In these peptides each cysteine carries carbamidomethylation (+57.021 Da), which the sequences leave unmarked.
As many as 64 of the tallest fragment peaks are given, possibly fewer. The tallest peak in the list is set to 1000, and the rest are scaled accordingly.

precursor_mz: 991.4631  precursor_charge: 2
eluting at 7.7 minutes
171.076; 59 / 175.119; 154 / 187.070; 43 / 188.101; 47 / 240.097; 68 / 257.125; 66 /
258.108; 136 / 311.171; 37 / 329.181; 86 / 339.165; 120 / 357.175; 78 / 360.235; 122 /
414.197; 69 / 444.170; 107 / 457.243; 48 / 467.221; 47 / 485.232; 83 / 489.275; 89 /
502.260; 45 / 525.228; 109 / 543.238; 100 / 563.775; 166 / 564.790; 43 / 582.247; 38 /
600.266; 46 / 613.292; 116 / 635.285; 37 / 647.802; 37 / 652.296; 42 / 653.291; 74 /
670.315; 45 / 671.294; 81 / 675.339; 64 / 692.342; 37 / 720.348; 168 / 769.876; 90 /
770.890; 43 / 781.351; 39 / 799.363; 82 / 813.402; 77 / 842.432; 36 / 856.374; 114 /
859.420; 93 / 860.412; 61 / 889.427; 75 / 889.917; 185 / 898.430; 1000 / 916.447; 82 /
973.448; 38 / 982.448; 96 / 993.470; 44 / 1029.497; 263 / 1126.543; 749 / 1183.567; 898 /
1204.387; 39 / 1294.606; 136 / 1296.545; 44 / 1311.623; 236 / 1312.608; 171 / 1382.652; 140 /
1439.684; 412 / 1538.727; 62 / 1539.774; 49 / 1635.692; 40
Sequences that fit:
- GEP(+15.99)GSVGAQGPP(+15.99)GPSGEEGKR (confidence 75%)
Measured neutral mass: 1980.912 Da
Annotated peaks:
175.119 → y(1)
360.235 → y(3)
489.275 → y(4)
675.339 → y(6)
859.420 → y(8)
916.447 → y(9)
1029.497 → y(10)
1126.543 → y(11)
563.775 → y(11)^2
1183.567 → y(12)
1311.623 → y(13)
1382.652 → y(14)
1439.684 → y(15)
720.348 → y(15)^2
769.876 → y(16)^2
813.402 → y(17)^2
898.430 → y(19)^2
187.070 → b(2)
444.170 → b(5)
543.238 → b(6)
600.266 → b(7)
671.294 → b(8)
799.363 → b(9)
856.374 → b(10)
1294.606 → y(13)-NH3
647.802 → y(13)-NH3^2
889.427 → y(19)-H2O^2
889.917 → y(19)-NH3^2
525.228 → b(6)-H2O
582.247 → b(7)-H2O
653.291 → b(8)-H2O
781.351 → b(9)-H2O
982.448 → parent-H2O^2
171.076 → int(P(+15.99)G)
240.097 → int(P(+15.99)GS-H2O)
257.125 → int(GAQ)
258.108 → int(P(+15.99)GS)
357.175 → int(P(+15.99)GSV)
414.197 → int(P(+15.99)GSVG)
485.232 → int(P(+15.99)GSVGA)

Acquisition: Digestion protease: trypsin. Instrument used: LTQ Orbitrap Velos.